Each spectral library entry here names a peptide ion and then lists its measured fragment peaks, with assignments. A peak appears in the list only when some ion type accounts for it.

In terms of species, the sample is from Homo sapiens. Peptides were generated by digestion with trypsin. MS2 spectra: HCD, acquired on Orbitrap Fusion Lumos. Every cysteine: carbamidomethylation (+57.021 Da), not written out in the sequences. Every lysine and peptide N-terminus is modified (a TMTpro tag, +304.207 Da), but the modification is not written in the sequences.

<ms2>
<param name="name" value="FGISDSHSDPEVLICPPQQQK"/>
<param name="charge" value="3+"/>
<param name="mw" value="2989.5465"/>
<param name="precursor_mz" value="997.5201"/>
<mzs>110.071 227.102 305.214 326.171 451.320 515.304 579.378 616.797 625.802 690.409 707.437 729.845 738.850 779.379 788.384 824.448 835.496 844.926 911.479 932.549 1029.601 1048.538 1189.631 1250.598</mzs>
<intensities>69 72 81 112 152 537 130 108 644 78 107 76 627 68 518 210 76 316 135 300 999 89 267 361</intensities>
<assignment>"immonium H" "internal PE" "cleaved tag" "internal PEV" "y1" "y6++" "y2" "b9-H2O++" "b9++" "y3-NH3" "y3" "b11-H2O++" "b11++" "b12-H2O++" "b12++" "b5" "y4" "b13++" "b6" "y5" "y6" "b7" "y7" "b9"</assignment>
</ms2>
ID confidence: 99%